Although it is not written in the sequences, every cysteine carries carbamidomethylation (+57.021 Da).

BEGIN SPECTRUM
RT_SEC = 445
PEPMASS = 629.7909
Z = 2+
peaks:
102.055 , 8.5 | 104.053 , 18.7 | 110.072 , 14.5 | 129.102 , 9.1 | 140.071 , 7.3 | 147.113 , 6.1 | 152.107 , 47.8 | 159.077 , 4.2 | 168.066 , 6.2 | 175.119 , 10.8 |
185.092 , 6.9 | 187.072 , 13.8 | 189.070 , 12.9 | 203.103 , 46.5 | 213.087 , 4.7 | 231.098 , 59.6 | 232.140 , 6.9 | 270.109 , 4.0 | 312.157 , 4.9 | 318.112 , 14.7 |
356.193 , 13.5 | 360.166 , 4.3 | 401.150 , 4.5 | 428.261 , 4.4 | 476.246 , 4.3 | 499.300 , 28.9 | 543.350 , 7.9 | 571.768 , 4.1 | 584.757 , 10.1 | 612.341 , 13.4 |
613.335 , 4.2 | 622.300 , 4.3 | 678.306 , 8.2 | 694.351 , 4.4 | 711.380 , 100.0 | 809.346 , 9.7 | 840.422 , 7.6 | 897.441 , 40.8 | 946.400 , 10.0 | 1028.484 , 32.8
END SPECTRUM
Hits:
#1 TEMGEPDAK[Crotonyl]GR: 99%
Mods: crotonylation on K9; Calculated monoisotopic mass: 1257.5660 Da; Precursor error: +1.0 ppm; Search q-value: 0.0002; Observed mass: 1257.567 Da; Residues the ladder does not order: T1-E2, P6-D7
Marked peaks:
102.055: immonium E
104.053: immonium M
159.077: int GE-CO
175.119: y1
187.072: int GE
189.070: int MG
203.103: a2
213.087: b2-H2O
231.098: b2
232.140: y2
318.112: int EMG
356.193: y6++
401.150: b4-H2O
428.261: y3
499.300: y4
694.351: y6-NH3
711.380: y6
840.422: y7
897.441: y8
1028.484: y9

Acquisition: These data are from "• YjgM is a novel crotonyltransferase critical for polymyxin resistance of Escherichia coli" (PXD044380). The material is from Escherichia coli. Sample details: material: whole-cell protein; genotype: wild type; extract: crotonyl-lysine peptide enrichment. Protein cleavage by trypsin. Instrument = Q Exactive; fragmentation = HCD.